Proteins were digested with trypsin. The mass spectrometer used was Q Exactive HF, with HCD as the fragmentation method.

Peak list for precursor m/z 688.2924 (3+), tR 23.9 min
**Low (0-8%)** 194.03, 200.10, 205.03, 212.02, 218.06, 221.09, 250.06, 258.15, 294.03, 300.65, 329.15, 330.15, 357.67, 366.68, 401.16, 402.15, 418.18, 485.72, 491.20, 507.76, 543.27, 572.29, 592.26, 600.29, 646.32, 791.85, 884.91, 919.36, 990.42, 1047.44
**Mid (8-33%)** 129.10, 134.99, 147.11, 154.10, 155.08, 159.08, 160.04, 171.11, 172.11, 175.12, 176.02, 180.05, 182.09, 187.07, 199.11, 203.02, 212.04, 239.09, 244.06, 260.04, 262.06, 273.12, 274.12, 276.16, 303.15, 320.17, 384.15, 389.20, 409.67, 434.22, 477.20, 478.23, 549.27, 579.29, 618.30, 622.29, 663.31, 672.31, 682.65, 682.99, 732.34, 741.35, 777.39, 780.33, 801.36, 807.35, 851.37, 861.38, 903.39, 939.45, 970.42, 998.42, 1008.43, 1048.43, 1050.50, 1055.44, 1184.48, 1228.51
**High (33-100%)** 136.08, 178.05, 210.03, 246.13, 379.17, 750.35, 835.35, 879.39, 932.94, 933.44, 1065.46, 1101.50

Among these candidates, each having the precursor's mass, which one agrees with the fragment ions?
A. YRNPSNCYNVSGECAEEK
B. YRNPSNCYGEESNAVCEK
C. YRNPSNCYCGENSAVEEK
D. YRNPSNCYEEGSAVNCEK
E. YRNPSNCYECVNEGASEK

Option B: YRNPSNCYGEESNAVCEK. Matched fragment ions of the b and y series: 12 for A, 21 for B, 12 for C, 17 for D and 13 for E.

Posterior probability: 99%
Marked peaks: y1-H2O at 129.10, immonium Y at 136.08, y1 at 147.11, y2-H2O at 258.15, internal SNA at 273.12, internal AVC at 274.12, y2 at 276.16, b5-H2O^2 at 300.65, b2-NH3 at 303.15, b2 at 320.17, b6-H2O^2 at 357.67, b6^2 at 366.68, y3 at 379.17, b7-NH3^2 at 409.67, b7^2 at 418.18, b3 at 434.22, y4 at 478.23, b8-NH3^2 at 491.20, y5 at 549.27, b5-H2O at 600.29, b5 at 618.30, y6 at 663.31, b6 at 732.34, y7 at 750.35, b7 at 835.35, y8-H2O at 861.38, y8 at 879.39, a8 at 970.42, y9-H2O at 990.42, b8 at 998.42, y9 at 1008.43, y10-H2O at 1047.44, y10-NH3 at 1048.43, b9 at 1055.44, y10 at 1065.46, b10 at 1184.48, y11 at 1228.51